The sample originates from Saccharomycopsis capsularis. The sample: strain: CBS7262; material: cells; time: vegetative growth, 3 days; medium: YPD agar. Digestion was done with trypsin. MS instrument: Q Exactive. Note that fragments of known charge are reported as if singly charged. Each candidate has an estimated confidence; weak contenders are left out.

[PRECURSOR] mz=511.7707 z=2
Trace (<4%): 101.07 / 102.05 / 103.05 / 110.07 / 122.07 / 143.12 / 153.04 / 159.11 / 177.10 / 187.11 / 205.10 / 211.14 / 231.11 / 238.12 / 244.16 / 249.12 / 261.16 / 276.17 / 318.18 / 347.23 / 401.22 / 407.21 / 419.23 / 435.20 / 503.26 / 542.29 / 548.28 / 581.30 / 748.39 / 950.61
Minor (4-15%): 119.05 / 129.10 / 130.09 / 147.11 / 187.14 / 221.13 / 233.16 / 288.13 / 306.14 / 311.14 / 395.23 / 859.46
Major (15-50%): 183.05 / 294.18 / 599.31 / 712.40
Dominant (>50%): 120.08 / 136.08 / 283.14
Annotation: y1 +K 147.11, y2 +F 294.18, y3 +T 395.23, y4 +F 542.29, y5 +G 599.31, y6 +I 712.40, y7 +F 859.46, b2 +YF 311.14, y1-H2O 129.10, y1-NH3 130.09, y2-H2O 276.17, y5-H2O 581.30, a2 283.14, int(GF-CO) 177.10, int(GF) 205.10, int(FT-CO) 221.13, int(FT-H2O) 231.11, int(FI-CO) 233.16, int(FT) 249.12, int(FI) 261.16, int(GFT-H2O) 288.13, int(GFT) 306.14, int(FIG) 318.18, int(IGFT) 419.23, imm. F 120.08, imm. Y 136.08
Peptide call: YFIGFTFK - 0.99
Modifications: none
Monoisotopic mass: 1021.5273 Da
Error: -0.4 ppm
Intensity explained: 83%
Backbone bonds with an ion: 7 of 7
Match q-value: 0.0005
From protein: non-specific serine/threonine protein kinase (DASC09_038300, A0AAV5QNL1)
Protein positions: 524-531
Measured neutral mass: 1021.527 Da
Residues whose order the peaks leave open: none